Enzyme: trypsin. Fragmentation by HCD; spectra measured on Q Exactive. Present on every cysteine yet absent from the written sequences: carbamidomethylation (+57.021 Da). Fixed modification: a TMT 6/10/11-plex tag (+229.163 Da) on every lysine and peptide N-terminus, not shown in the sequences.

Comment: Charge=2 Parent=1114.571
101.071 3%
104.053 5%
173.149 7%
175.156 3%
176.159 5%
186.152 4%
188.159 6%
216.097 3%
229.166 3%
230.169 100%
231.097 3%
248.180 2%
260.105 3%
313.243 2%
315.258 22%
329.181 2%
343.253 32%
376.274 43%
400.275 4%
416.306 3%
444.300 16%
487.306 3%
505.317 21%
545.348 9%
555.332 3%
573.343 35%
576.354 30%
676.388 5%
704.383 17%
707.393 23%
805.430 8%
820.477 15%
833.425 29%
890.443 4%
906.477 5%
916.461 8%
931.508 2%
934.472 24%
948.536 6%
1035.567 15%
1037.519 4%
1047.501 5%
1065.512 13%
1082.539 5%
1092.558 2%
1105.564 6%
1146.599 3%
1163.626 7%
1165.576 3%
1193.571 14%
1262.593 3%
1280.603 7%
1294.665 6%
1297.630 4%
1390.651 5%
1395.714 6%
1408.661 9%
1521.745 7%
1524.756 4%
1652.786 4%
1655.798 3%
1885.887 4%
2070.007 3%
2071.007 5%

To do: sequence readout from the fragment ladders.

For the precursor at m/z 1114.571 in charge state 2+, the neutral mass is 2227.127 Da.

y series read C-terminus first; origin at water plus a proton (19.018):
y1 376.274: +357.256 = K(+229.16)
y2 505.317: +129.043 = E
y3 576.354: +71.037 = A
y4 707.393: +131.039 = M
y5 820.477: +113.084 = L/I
y6 948.536: +128.059 = Q
y7 1035.567: +87.031 = S
y8 1163.626: +128.059 = Q
y9 1294.665: +131.039 = M
y10 1395.714: +101.049 = T
y11 1524.756: +129.042 = E
y12 1655.798: +131.042 = M
y14 1885.887: +230.089 = a gap consistent with E + T, or M + V
Delta mass, final y ion to intact peptide (MH+): 342.25 = L/I with the terminal +229.16

b ladder (N-terminus first), start = proton (1.007):
b1 343.253: +342.246 = L/I with the terminal +229.16
b2 444.300: +101.047 = T
b3 573.343: +129.043 = E
b4 704.383: +131.040 = M
b5 833.425: +129.042 = E
b6 934.472: +101.047 = T
b7 1065.512: +131.040 = M
b8 1193.571: +128.059 = Q
b9 1280.603: +87.032 = S
b10 1408.661: +128.058 = Q
b11 1521.745: +113.084 = L/I
b12 1652.786: +131.041 = M
Taking water and the last b ion from MH+ leaves 557.34 = a gap of unknown composition

Match = LTEMETMQSQLMAEK, mass (calc.) = 2227.130 Da. These steps cannot tell L from I.

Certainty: very high
What each peak is: 376.274: y1 +K; 505.317: y2 +E; 576.354: y3 +A; 707.393: y4 +M; 820.477: y5 +L; 948.536: y6 +Q; 1035.567: y7 +S; 1163.626: y8 +Q; 1294.665: y9 +M; 1395.714: y10 +T; 1524.756: y11 +E; 1655.798: y12 +M; 1885.887: y14 +TE; 343.253: b1 +L; 444.300: b2 +T; 573.343: b3 +E; 704.383: b4 +M; 833.425: b5 +E; 934.472: b6 +T; 1065.512: b7 +M; 1193.571: b8 +Q; 1280.603: b9 +S; 1408.661: b10 +Q; 1521.745: b11 +L; 1652.786: b12 +M; 487.306: y2-H2O; 931.508: y6-NH3; 1146.599: y8-NH3; 555.332: b3-H2O; 916.461: b6-H2O; 1047.501: b7-H2O; 1262.593: b9-H2O; 1390.651: b10-H2O; 315.258: a1; 416.306: a2; 545.348: a3; 676.388: a4; 805.430: a5; 906.477: a6; 1037.519: a7; 1165.576: a8; 1105.564: parent-H2O^2+; 216.097: QS internal; 231.097: TE internal; 260.105: MQ internal; 329.181: SQL internal; 101.071: immonium Q; 104.053: immonium M; 230.169: tag ion